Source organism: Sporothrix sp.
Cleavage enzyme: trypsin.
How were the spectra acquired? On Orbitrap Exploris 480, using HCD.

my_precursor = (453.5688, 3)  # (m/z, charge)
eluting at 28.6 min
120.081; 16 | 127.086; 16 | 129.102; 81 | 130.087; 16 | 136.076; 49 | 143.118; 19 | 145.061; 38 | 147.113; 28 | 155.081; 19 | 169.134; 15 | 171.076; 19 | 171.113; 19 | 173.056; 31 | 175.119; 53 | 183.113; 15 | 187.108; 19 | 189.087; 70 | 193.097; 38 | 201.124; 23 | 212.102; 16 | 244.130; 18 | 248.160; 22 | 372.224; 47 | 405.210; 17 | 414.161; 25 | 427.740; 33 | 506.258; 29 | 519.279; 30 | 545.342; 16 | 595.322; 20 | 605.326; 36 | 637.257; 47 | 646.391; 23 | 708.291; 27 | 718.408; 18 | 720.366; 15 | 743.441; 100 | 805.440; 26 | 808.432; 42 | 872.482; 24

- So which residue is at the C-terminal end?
  Residue: arginine (R).

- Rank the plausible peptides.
  DGSGAVEPTELKR
Confidence: 99%

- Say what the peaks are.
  [(145.06, "a2"), (173.06, "b2"), (175.12, "y1"), (372.22, "y6²⁺"), (427.74, "y7-H2O²⁺"), (545.34, "y4"), (646.39, "y5"), (743.44, "y6"), (872.48, "y7")]